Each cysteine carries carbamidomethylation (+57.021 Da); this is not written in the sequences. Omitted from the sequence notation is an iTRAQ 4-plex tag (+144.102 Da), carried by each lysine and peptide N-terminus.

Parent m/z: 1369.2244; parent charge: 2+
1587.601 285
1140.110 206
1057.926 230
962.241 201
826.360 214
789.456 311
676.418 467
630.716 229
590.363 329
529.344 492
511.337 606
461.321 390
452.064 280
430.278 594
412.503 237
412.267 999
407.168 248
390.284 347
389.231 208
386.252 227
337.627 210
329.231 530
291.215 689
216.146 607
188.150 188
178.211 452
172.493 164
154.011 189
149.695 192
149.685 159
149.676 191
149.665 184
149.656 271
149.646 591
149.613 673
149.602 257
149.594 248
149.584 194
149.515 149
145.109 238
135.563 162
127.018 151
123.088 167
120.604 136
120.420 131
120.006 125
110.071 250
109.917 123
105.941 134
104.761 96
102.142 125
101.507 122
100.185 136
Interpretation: AITVFSPDGHLFQVEYAQEAVK [highly likely, 90%]
Precursor mass error: -0.9 ppm
Share of listed intensity explained: 48%
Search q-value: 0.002
Observed mass: 2736.434 Da
Fragment matches: 412.267 [b3-H2O]; 291.215 [y1]; 216.146 [b1]; 511.337 [b4-H2O]; 430.278 [b3]; 329.231 [b2]; 529.344 [b4]; 676.418 [b5]; 461.321 [y3]; 390.284 [y2]; 590.363 [y4]; 789.456 [y6]; 110.071 [H immonium]; 407.168 [internal-PDGH]; 145.109 [cleaved tag]; 188.150 [a1]

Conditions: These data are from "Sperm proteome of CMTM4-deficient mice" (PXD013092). The origin of the sample is Mus musculus. Experimental condition: material: sperm; itraq mix: Cmtm4 knockout and wild type. The proteins were cleaved with trypsin. For these measurements the instrument was Q Exactive.